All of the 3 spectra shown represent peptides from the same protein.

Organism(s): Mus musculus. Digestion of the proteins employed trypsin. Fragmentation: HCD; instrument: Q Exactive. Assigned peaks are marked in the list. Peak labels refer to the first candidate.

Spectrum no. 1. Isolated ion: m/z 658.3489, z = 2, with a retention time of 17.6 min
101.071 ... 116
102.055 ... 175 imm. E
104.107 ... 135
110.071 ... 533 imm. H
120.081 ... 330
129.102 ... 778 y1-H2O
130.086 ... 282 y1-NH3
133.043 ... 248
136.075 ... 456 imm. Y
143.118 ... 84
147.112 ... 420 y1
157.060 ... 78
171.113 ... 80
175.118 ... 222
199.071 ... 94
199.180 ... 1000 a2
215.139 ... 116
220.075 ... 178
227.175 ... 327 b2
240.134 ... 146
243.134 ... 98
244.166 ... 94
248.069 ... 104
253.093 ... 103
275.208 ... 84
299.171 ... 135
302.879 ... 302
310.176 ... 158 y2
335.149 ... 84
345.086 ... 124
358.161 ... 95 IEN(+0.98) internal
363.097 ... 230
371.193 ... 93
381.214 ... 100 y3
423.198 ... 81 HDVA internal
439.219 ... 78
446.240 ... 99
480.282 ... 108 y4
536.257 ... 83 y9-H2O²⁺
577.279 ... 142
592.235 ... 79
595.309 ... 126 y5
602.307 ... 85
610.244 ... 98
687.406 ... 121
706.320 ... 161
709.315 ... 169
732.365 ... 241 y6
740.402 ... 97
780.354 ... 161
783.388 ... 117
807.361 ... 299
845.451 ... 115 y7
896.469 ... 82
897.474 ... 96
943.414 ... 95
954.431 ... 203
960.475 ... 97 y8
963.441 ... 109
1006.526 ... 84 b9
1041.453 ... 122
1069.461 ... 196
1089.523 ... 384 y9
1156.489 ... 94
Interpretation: IIEN(+0.98)LHDVAYK (99%)

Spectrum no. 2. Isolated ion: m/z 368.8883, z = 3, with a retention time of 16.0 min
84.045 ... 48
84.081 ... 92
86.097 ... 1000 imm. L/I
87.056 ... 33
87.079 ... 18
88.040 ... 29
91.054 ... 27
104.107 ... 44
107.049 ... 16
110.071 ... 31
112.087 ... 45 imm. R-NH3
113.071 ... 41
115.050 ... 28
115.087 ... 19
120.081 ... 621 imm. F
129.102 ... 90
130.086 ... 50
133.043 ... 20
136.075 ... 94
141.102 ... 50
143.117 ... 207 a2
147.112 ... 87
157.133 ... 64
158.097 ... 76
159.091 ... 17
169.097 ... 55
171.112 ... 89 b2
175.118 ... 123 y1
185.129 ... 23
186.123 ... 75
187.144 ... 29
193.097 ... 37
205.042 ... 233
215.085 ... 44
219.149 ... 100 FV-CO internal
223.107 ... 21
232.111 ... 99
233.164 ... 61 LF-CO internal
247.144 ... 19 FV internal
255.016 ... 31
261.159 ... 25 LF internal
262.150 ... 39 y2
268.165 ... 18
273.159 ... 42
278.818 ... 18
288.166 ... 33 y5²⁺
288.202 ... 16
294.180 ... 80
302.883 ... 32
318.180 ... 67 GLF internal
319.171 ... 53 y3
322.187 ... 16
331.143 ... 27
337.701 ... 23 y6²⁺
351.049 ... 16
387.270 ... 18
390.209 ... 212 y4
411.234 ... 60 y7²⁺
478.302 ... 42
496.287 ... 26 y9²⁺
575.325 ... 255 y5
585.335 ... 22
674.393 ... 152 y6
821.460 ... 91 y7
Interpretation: IGLFVK(+57.02)AGSR (90%)

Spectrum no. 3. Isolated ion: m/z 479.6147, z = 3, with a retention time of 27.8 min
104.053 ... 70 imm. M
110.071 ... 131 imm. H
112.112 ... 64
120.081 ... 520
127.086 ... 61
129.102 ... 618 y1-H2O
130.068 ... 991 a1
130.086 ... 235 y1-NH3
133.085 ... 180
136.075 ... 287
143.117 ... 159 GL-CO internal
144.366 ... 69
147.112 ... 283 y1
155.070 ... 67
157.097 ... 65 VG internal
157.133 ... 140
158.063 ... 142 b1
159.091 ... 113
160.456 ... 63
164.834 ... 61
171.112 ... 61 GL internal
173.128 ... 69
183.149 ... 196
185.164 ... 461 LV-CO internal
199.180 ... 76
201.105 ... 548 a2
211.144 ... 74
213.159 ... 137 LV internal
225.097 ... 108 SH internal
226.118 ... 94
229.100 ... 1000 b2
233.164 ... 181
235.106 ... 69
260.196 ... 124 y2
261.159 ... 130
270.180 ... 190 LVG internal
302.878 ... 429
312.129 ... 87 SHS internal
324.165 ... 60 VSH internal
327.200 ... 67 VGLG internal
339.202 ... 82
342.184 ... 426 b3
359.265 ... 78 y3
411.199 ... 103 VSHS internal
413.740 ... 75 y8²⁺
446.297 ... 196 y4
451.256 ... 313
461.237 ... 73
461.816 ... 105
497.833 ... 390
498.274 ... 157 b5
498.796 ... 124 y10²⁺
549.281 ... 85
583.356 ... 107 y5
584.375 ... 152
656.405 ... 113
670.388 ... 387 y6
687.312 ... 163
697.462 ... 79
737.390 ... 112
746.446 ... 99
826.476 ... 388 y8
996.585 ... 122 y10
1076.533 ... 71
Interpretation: (+26.02)-MALVGLGVSHSVLK (90%)

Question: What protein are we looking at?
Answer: Cytochrome b-c1 complex subunit 2, mitochondrial (Uqcrc2, Q9DB77).

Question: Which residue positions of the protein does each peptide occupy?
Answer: IGLFVKAGSR (61-70), IIENLHDVAYK (173-183), MALVGLGVSHSVLK (218-231).

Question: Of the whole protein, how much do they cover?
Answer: The peptides cover 35 of the 453 residues, i.e. 8%.